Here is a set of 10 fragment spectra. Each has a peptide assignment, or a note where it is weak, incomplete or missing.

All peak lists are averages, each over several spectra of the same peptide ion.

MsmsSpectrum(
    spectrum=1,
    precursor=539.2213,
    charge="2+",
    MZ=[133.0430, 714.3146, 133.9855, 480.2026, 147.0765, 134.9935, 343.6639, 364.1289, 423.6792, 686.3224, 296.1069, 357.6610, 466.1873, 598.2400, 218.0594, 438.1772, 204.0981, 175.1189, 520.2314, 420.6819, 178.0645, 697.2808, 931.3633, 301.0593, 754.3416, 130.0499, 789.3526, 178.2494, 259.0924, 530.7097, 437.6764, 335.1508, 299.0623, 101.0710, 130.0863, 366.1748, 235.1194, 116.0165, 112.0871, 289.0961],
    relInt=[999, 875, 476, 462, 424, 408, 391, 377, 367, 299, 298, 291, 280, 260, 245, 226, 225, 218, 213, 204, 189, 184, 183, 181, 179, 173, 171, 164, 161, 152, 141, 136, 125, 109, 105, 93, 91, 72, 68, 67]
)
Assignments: y1 +Q at 147.0765, y2 +G at 204.0981, y3 +C[Carbamidomethyl] at 364.1289, y5 +PH at 598.2400, y6 +R at 754.3416, b3 +C[Carbamidomethyl]YR at 480.2026, b5 +PH at 714.3146, b5²⁺ at 357.6610, b6²⁺ +C[Carbamidomethyl] at 437.6764, b7 +G at 931.3633, b7²⁺ at 466.1873, y1-NH3 at 130.0499, a1 at 133.0430, a2 at 296.1069, a5 at 686.3224, prec-NH3²⁺ at 530.7097, internal C[Carbamidomethyl]G at 218.0594, internal PH at 235.1194, Imm-Q at 101.0710, Imm-R-NH3 at 112.0871
Peptide matches:
* C[Carbamidomethyl]YRPHC[Carbamidomethyl]GQ (confident, 99%)

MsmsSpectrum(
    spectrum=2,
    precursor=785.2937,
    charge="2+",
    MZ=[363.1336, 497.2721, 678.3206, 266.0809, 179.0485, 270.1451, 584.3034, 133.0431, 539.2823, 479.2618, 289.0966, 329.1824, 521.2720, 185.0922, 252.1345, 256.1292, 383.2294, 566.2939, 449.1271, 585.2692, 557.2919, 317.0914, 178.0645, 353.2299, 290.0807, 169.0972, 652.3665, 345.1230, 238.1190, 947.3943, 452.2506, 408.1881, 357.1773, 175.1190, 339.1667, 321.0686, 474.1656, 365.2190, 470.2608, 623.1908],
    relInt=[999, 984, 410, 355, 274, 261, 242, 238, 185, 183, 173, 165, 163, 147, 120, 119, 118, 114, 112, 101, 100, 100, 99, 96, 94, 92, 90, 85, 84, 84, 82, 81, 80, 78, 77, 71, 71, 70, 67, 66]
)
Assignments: y1 +C[Carbamidomethyl] at 179.0485, y2 +S at 266.0809, y3 +P at 363.1336, y8 at 947.3943, b5 at 623.1908, y3-H2O at 345.1230, y4-H2O at 474.1656, b3-H2O at 317.0914, internal C[Carbamidomethyl]C[Carbamidomethyl]Q at 449.1271, internal PVVC[Carbamidomethyl]E at 585.2692, Imm-C(cam) at 133.0431
Peptide matches:
* SSC[Carbamidomethyl]C[Carbamidomethyl]QPVVC[Carbamidomethyl]EPSC[Carbamidomethyl] (fairly confident, 90%)

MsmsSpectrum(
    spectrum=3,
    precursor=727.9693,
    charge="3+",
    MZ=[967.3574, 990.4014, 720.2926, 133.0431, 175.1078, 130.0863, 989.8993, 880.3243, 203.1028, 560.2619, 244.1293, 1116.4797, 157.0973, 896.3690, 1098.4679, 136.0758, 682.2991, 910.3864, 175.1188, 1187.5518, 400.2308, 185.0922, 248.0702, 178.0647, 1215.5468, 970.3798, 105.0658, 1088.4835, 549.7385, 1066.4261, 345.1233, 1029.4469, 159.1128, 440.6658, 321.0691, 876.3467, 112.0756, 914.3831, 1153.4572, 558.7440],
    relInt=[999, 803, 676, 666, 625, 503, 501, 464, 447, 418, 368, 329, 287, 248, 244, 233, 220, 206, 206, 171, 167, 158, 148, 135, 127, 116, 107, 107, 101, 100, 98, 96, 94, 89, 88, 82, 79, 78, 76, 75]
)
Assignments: y2 +PQ at 244.1293, y3 +R at 400.2308, y4 +C[Carbamidomethyl] at 560.2619, y5 +C[Carbamidomethyl] at 720.2926, y6 +C[Carbamidomethyl] at 880.3243, y6²⁺ at 440.6658, y7 +S at 967.3574, y8 +V at 1066.4261, y9 +S at 1153.4572, y14²⁺ at 910.3864, y15²⁺ +C[Carbamidomethyl] at 990.4014, b2 +TT at 203.1028, b5 +C[Carbamidomethyl]YR at 682.2991, b8 +PSY at 1029.4469, b9 +S at 1116.4797, b9²⁺ at 558.7440, b10 +V at 1215.5468, b2-H2O at 185.0922, b3-H2O at 345.1233, b9-H2O at 1098.4679, b9-H2O²⁺ at 549.7385, a2 at 175.1078, a9 at 1088.4835, a10 at 1187.5518, internal SC[Carbamidomethyl] at 248.0702, internal C[Carbamidomethyl]C[Carbamidomethyl] at 321.0691, Imm-C(cam) at 133.0431, Imm-Y at 136.0758
Peptide matches:
* TTC[Carbamidomethyl]YRPSYSVSC[Carbamidomethyl]C[Carbamidomethyl]C[Carbamidomethyl]RPQ (confident, 99%)

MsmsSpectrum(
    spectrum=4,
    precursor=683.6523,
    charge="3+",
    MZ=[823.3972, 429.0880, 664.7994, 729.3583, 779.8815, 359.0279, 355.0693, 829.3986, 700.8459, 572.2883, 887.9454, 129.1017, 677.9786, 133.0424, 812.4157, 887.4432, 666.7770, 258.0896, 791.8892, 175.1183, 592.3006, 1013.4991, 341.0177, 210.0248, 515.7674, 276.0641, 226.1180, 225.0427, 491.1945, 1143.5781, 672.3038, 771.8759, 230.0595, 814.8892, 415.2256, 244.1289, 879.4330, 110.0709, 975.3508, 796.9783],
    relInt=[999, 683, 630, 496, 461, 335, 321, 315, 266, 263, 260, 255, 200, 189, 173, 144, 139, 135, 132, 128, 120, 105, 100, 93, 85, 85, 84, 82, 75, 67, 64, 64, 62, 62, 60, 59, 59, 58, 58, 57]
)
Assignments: y1 +R at 175.1183, y7²⁺ at 415.2256, y9²⁺ +SN at 515.7674, y12²⁺ +PC[Carbamidomethyl]I at 700.8459, y13²⁺ +G at 729.3583, y14²⁺ +T at 779.8815, y15²⁺ +S at 823.3972, y16²⁺ +K at 887.4432, b2 +C[Carbamidomethyl]D at 276.0641, b4 +KS at 491.1945, y7-NH3 at 812.4157, y9-NH3 at 1013.4991, y15-NH3²⁺ at 814.8892, a1 at 133.0424, prec-NH3³⁺ at 677.9786, internal DK at 244.1289, internal PC[Carbamidomethyl] at 258.0896, y16²⁺ iso1 at 887.9454
Peptide matches:
* C[Carbamidomethyl]DKSTGPC[Carbamidomethyl]ISNPC[Carbamidomethyl]GLRAR (confident, 99%)

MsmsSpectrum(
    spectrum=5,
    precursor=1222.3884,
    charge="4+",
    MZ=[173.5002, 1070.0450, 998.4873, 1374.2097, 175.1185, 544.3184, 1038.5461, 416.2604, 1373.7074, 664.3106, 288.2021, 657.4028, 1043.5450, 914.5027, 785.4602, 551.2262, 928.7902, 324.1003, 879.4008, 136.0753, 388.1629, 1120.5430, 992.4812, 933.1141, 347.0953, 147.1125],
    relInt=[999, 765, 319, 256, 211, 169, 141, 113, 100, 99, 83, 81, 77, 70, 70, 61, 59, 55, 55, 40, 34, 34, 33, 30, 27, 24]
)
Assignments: y1 +R at 175.1185, y2 +I at 288.2021, y3 +Q at 416.2604, y4 +Q at 544.3184, y5 +L at 657.4028, y6 +Q at 785.4602, y7 +E at 914.5027, y8 +E at 1043.5450, y23²⁺ at 1373.7074, internal C[Carbamidomethyl]VQ at 388.1629, internal YC[Carbamidomethyl]VQ at 551.2262, Imm-Y at 136.0753, y23²⁺ iso1 at 1374.2097
Peptide matches:
* QSQLALKQSLEASLAETEGRYC[Carbamidomethyl]VQLSQIQAQISALEEQLQQIR (tentative, 60%)
* none of these (tentative, 40%)

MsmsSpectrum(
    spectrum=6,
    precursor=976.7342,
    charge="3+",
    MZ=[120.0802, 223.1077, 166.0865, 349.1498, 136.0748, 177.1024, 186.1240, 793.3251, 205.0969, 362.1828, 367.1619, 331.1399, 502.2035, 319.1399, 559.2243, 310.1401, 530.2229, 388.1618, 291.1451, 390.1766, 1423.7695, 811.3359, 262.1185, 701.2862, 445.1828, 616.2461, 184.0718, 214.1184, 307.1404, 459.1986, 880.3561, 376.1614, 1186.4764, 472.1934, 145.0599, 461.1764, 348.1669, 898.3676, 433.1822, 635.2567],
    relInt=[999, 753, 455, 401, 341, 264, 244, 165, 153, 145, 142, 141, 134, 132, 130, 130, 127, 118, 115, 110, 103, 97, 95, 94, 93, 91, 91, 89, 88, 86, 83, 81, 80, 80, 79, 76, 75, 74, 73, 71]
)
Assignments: y1 +F at 166.0865, y2 +G at 223.1077, y3 +S at 310.1401, y4 +G at 367.1619, y5 +Y at 530.2229, y8 +GGG at 701.2862, b2 +GF at 205.0969, b3 +G at 262.1185, b4 +G at 319.1399, b5 +A at 390.1766, b10 at 811.3359, b11 +S at 898.3676, b15 at 1186.4764, y4-H2O at 349.1498, b6-H2O at 459.1986, b10-H2O at 793.3251, b11-H2O at 880.3561, a2 at 177.1024, a4 at 291.1451, a5 at 362.1828, internal SG at 145.0599, Imm-F at 120.0802, Imm-Y at 136.0748
Peptide matches:
* GFGGASGGGYSSSGGFGGGFGGGSGGGFGGGYGSGF (fairly confident, 90%)

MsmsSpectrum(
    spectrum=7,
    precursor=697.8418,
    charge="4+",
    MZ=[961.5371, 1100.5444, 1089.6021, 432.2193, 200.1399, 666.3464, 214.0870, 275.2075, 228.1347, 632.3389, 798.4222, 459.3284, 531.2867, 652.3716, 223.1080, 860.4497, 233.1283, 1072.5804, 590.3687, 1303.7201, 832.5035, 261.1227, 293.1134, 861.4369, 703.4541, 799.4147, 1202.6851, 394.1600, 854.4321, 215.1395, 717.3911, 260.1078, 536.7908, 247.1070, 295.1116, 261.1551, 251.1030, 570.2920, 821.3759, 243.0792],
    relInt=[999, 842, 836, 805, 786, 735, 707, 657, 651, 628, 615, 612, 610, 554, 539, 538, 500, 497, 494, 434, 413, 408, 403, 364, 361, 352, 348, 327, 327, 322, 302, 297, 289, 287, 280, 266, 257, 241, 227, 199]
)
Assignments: y2 +KK at 275.2075, y4 +AL at 459.3284, y5 +M at 590.3687, y6 +L at 703.4541, y7 +E at 832.5035, y8 +E at 961.5371, y9 +Q at 1089.6021, y10 +L at 1202.6851, y11 +T at 1303.7201, y11²⁺ at 652.3716, y13²⁺ +YE at 798.4222, y9-NH3 at 1072.5804, y9-NH3²⁺ at 536.7908, internal YET at 394.1600
Peptide matches:
* TMEKSDLEMQYETLQEELMALKK (fairly confident, 90%)

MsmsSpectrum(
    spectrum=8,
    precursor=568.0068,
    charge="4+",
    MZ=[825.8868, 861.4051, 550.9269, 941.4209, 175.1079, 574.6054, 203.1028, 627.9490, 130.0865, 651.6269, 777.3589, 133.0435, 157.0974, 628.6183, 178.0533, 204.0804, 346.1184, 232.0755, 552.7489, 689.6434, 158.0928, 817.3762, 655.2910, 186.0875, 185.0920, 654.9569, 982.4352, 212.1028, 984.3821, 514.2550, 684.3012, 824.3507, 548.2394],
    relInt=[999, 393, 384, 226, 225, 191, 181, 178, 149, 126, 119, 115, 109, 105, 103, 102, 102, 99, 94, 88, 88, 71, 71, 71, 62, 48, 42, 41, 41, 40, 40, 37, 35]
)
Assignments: y7 at 824.3507, y8 +C[Carbamidomethyl] at 984.3821, y14²⁺ at 777.3589, y15²⁺ +P at 825.8868, y15³⁺ at 550.9269, y16²⁺ +A at 861.4051, y16³⁺ at 574.6054, y17²⁺ +C[Carbamidomethyl] at 941.4209, y17³⁺ at 627.9490, y18³⁺ +A at 651.6269, y19³⁺ +N at 689.6434, b2 +TT at 203.1028, y15-NH3²⁺ at 817.3762, b2-H2O at 185.0920, a2 at 175.1079, internal VG at 157.0974, internal NA-CO at 158.0928, internal NA at 186.0875, internal AC[Carbamidomethyl]-CO at 204.0804, internal AC[Carbamidomethyl] at 232.0755, internal NAC[Carbamidomethyl] at 346.1184, Imm-C(cam) at 133.0435
Peptide matches:
* TTNAC[Carbamidomethyl]APSARVGVC[Carbamidomethyl]GGSC[Carbamidomethyl]KRC[Carbamidomethyl] (fairly confident, 90%)

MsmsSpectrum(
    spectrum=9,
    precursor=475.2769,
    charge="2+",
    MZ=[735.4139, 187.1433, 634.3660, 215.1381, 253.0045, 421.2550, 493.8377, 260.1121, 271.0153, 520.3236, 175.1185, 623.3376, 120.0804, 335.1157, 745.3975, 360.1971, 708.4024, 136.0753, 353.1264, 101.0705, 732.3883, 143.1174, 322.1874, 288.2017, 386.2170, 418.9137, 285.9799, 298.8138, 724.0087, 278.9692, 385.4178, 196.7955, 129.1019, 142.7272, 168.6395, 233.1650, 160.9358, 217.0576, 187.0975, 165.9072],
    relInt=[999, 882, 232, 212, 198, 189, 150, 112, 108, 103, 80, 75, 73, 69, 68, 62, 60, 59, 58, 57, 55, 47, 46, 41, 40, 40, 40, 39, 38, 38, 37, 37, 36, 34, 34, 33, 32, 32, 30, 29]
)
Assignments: y1 +R at 175.1185, y2 +F at 322.1874, y3 +V at 421.2550, y4 +V at 520.3236, y5 +N at 634.3660, y6 +T at 735.4139, b2 +TL at 215.1381, a2 at 187.1433, Imm-F at 120.0804
Peptide matches:
* TLTNVVFR (confident, 99%)

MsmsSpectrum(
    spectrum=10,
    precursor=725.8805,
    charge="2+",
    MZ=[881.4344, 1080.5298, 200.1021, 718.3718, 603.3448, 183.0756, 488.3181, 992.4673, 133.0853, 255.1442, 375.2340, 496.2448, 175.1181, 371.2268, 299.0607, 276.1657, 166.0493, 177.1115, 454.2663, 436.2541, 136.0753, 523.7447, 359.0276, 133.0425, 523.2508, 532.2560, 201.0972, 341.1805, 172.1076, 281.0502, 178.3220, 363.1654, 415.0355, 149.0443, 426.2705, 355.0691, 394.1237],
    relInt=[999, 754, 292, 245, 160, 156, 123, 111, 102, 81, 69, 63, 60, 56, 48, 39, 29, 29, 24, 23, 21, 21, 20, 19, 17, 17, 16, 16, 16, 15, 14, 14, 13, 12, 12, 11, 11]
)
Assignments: y1 +R at 175.1181, y2 +T at 276.1657, y3 +V at 375.2340, y4 +I at 488.3181, y5 +D at 603.3448, y6 +D at 718.3718, y7 +Y at 881.4344, y9 +AQ at 1080.5298, b3 +EIK at 371.2268, y8-NH3 at 992.4673, y8-H2O²⁺ at 496.2448, y9-NH3²⁺ at 532.2560, internal AQ-CO at 172.1076, internal AQ at 200.1021, internal AQY at 363.1654, internal YDD at 394.1237, Imm-Y at 136.0753
Peptide matches:
* EIKAQYDDIVTR (confident, 99%)

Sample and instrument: The sample analysed here came from Homo sapiens. Fragmentation | HCD.